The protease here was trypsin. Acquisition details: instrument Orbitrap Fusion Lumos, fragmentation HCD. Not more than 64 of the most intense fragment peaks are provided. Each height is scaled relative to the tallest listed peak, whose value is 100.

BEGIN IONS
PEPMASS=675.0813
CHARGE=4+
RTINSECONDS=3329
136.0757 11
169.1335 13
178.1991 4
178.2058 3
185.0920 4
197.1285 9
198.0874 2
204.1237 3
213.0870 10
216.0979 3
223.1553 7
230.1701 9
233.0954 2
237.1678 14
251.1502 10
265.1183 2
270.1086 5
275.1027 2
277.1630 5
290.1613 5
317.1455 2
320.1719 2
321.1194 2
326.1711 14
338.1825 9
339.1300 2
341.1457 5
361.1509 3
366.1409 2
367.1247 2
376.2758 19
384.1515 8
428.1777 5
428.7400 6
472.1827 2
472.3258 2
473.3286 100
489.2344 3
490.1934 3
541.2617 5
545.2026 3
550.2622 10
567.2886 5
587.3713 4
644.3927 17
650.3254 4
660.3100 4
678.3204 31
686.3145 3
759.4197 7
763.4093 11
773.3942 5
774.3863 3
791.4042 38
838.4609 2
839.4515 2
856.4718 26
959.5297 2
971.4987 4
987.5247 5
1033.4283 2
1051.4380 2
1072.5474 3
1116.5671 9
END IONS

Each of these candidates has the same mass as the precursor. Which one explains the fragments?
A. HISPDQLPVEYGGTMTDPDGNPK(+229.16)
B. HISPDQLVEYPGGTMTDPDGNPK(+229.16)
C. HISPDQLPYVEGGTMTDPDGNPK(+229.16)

A: HISPDQLPVEYGGTMTDPDGNPK(+229.16). Counting the matched b and y ions gives 17 for A, 15 for B and 15 for C.

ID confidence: 0.99
Annotated peaks: 473.3286 -> y2 | 791.4042 -> b7 | 678.3204 -> b6 | 856.4718 -> y6 | 376.2758 -> y1 | 644.3927 -> y4 | 326.1711 -> internal PVE | 237.1678 -> y2++ | 169.1335 -> internal PV-CO | 136.0757 -> Imm-Y | 763.4093 -> a7 | 251.1502 -> b2 | 213.0870 -> internal PD | 550.2622 -> b5 | 338.1825 -> b3 | 230.1701 -> whole tag | 1116.5671 -> b10 | 197.1285 -> internal PV | 384.1515 -> internal PDGN | 223.1553 -> a2 | 759.4197 -> y5 | 428.7400 -> y6++ | 270.1086 -> internal PDG | 987.5247 -> b9 | 341.1457 -> internal PDQ | 428.1777 -> internal SPDQ | 773.3942 -> b7-H2O | 650.3254 -> a6 | 587.3713 -> y3 | 971.4987 -> y7 | 185.0920 -> internal SP | 660.3100 -> b6-H2O | 489.2344 -> internal PVEY | 1072.5474 -> y8 | 216.0979 -> internal GGT | 839.4515 -> y6-NH3 | 838.4609 -> y6-H2O | 320.1719 -> b3-H2O | 959.5297 -> a9 | 198.0874 -> internal GGT-H2O | 233.0954 -> internal TM